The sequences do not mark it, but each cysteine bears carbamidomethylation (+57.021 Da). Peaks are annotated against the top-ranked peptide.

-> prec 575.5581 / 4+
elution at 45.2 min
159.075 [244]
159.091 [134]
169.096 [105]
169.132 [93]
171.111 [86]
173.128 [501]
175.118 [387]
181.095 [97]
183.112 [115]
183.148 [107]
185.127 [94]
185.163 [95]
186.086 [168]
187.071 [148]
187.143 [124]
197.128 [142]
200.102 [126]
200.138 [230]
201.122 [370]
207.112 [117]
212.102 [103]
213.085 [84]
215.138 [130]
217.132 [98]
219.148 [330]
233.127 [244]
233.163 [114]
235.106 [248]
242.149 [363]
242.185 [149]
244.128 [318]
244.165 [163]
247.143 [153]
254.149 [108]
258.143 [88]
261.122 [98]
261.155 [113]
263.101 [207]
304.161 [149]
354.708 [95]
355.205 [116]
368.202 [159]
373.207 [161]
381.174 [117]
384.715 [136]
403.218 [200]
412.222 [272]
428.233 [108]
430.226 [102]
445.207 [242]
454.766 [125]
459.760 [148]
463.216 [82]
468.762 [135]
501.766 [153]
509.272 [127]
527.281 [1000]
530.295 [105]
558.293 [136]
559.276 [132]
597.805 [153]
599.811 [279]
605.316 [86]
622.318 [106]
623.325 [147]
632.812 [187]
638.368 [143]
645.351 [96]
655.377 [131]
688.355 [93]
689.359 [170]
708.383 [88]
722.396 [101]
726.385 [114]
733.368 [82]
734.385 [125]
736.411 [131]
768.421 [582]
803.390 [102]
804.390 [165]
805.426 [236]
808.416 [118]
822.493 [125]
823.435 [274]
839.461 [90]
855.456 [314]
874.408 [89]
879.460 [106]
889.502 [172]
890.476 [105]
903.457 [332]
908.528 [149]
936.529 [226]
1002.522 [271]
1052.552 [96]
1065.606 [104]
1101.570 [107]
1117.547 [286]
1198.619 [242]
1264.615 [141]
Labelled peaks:
y3 +PEK: 373.207
y4 +G: 430.226
y5 +P: 527.281
y6 +K: 655.377
y7 +P[Oxidation]: 768.421
y7++: 384.715
y8 +S: 855.456
y8++: 428.233
y9 +F: 1002.522
y9++: 501.766
y10 +D: 1117.547
y10++: 559.276
y11 +F: 1264.615
y11++: 632.812
y12++ +L: 689.359
b2 +VP: 197.128
b7: 722.396
y2-H2O: 258.143
y4-H2O: 412.222
y5-H2O: 509.272
a2: 169.132
PNR internal: 368.202
PGPE internal: 381.174
SLFD internal: 463.216
P[Oxidation]KPGPE internal: 622.318
PNRPGT internal: 623.325
Top candidate: VPNRPGTLSLFDFSP[Oxidation]KPGPEK, good, 90%
Mods: oxidation on P15
Formula: C105H163N27O31
Matched intensity: 31%
Bond coverage: 12 of 20
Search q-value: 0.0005
From protein: Cathepsin propeptide inhibitor domain-containing protein (PTTT1_LOCUS478, A0A8J9SWT6)
Protein positions: 453-473
Protein's organism: Phaeodactylum tricornutum

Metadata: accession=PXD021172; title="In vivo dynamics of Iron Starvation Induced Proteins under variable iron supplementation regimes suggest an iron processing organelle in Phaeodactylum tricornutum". Origin (species): Phaeodactylum tricornutum. Proteins were cut into peptides with trypsin. Mass spectrometer used: Q Exactive Plus.